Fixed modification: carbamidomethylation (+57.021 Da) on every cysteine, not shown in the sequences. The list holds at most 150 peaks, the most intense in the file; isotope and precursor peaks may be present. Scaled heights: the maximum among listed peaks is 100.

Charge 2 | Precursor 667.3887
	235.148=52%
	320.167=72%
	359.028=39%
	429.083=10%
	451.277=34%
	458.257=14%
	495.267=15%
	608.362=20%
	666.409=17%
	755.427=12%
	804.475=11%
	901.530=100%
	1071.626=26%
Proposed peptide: VYGLPHFILFK (90%)
PTMs: none; Molecular formula: C69H100N14O13; Theoretical neutral mass: 1332.7594 Da; Precursor mass error: +2.6 ppm; Intensity explained: 73%; Bond coverage: 4 of 10
Explained peaks: 804.475 = y6, 901.530 = y7, 451.277 = y7++, 1071.626 = y9, 320.167 = b3, 235.148 = a2, 755.427 = internal PHFILF

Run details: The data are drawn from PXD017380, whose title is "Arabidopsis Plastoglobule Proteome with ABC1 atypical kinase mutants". The sample originates from Arabidopsis thaliana. Conditions of this sample: strain: Col-0; time: 2.5 weeks growth; medium: soil, 16 hour photoperiod. The protein sample was treated with trypsin for digestion. MS/MS acquired on Q Exactive.